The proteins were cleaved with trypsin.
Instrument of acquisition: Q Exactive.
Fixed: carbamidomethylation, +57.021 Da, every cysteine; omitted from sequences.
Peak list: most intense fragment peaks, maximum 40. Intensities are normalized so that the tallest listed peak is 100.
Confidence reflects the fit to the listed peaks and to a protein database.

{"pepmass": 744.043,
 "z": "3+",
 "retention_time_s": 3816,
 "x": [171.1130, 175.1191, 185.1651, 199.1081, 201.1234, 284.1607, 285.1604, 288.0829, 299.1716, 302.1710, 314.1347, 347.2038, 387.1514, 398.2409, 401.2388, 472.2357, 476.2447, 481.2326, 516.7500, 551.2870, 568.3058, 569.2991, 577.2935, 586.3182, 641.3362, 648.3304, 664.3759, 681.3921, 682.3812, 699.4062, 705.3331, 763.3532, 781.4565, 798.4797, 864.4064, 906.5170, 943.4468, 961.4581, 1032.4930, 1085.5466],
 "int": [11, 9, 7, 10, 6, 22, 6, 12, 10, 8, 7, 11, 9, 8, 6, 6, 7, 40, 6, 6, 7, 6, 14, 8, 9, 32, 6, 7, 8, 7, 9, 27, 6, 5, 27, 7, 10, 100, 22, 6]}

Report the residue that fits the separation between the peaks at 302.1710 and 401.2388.
That is a gap of 99.0678, so it matches valine (V) (residue mass 99.0684).

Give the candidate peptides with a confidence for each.
STLVNALVGDDIAPTDATEATR
Certainty: 0.99

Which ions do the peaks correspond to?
{"internal-PT-CO": 171.11, "y1+": 175.12, "internal-PT": 199.11, "b3-H2O+": 284.16, "internal-VNA": 285.16, "internal-GDD": 288.08, "internal-NAL": 299.17, "b3+": 302.17, "internal-PTD": 314.13, "y3+": 347.20, "internal-VGDD": 387.15, "internal-LVNA": 398.24, "b4+": 401.24, "y4+": 476.24, "y9++": 481.23, "y10++": 516.75, "b6-H2O+": 568.31, "y5+": 577.29, "b6+": 586.32, "y6+": 648.33, "b7-H2O+": 681.39, "b7-NH3+": 682.38, "b7+": 699.41, "y7+": 763.35, "y8+": 864.41, "y9-H2O+": 943.45, "y9+": 961.46, "y10+": 1032.49, "b11+": 1085.55}

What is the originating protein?
Isoniazid-induced protein IniC (iniC, P9WJ95), residues 58 to 79.